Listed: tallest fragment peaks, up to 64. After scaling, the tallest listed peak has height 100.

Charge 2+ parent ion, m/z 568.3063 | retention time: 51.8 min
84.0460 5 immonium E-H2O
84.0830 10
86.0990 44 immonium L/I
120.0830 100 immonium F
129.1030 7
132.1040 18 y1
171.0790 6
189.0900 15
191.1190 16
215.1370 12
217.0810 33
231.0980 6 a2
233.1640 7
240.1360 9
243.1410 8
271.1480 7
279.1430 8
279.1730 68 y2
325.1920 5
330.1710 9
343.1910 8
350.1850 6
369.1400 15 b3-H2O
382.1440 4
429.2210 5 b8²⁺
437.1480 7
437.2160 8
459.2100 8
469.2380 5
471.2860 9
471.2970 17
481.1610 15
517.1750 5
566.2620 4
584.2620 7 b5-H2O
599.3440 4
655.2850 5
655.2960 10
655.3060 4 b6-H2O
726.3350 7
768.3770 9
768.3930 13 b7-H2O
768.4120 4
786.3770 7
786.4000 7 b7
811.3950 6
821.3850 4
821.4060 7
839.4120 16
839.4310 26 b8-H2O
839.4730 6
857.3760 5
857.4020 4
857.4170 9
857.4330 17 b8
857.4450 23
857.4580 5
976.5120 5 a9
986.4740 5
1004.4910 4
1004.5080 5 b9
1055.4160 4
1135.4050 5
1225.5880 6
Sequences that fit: {"EEQKSALAFL": "90%"}
Mods: none; Formula: C51H82N12O17; Calculated monoisotopic mass: 1134.5921 Da; Precursor mass error: +5.2 ppm; Backbone bonds with an ion: 3 of 9; Protein's organism: Homo sapiens; Measured neutral mass: 1134.598 Da

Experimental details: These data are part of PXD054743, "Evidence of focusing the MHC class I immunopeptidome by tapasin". The origin of the sample is Homo sapiens. Sample conditions: strain: LCL 721.220; material: B-lymphoblast cell line; genotype: HLA-B*44:05 with tapasin; extract: MHC class I immunoaffinity purified peptides, acid eluted; fraction: 6. The analysis was done without digesting the sample with a protease. Spectrometer: TripleTOF 5600.